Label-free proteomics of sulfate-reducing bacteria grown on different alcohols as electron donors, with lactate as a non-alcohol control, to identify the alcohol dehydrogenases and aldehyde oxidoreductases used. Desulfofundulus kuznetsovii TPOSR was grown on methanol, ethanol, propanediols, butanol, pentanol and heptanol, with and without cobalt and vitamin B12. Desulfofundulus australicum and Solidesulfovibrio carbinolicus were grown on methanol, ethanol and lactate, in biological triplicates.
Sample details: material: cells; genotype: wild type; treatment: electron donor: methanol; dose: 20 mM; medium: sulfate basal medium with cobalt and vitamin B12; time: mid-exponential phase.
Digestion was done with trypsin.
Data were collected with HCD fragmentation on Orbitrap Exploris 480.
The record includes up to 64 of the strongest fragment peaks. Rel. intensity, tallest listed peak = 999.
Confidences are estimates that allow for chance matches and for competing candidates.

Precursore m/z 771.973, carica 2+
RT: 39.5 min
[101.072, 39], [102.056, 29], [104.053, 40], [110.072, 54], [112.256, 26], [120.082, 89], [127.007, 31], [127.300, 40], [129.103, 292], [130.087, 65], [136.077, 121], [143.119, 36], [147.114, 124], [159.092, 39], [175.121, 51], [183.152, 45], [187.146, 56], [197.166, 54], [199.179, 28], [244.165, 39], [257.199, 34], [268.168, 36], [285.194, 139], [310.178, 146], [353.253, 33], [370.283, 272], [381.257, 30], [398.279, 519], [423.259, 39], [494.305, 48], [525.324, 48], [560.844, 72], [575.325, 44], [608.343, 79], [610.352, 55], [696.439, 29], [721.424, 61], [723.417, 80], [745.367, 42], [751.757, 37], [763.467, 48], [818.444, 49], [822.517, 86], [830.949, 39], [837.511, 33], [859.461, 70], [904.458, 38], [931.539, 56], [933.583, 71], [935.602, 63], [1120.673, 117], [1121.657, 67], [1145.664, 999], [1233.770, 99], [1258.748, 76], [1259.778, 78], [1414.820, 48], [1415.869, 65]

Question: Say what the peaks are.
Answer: y1-H2O 129.103, y1-NH3 130.087, imm(Y) 136.077, y1 147.114, a3 257.199, b3-NH3 268.168, b3 285.194, y2 310.178, a4 370.283, b4-NH3 381.257, b4 398.279, y3 423.259, y4 494.305, b10++ 525.324, b11++ 560.844, y5 608.343, b6 610.352, y6 721.424, precursor-NH3++ 763.467, b8 822.517, y8 933.583, b9 935.602, b11 1120.673, y10 1145.664, b12 1233.770, y11 1258.748, y13 1414.820

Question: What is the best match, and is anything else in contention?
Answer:
1. KGVIPDIVINALYK	high, 99%

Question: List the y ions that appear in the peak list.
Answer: y1, y2, y3, y4, y5, y6, y8, y10, y11 and y13.

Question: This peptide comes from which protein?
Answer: DNA gyrase subunit A (gyrA, A0A4P6HF42, Solidesulfovibrio carbinolicus), residues 302 to 315.

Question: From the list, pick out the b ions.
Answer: b3, b4, b6, b8, b9, b10, b11 and b12.

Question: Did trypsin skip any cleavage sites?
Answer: Number missed: 1, directly after K1.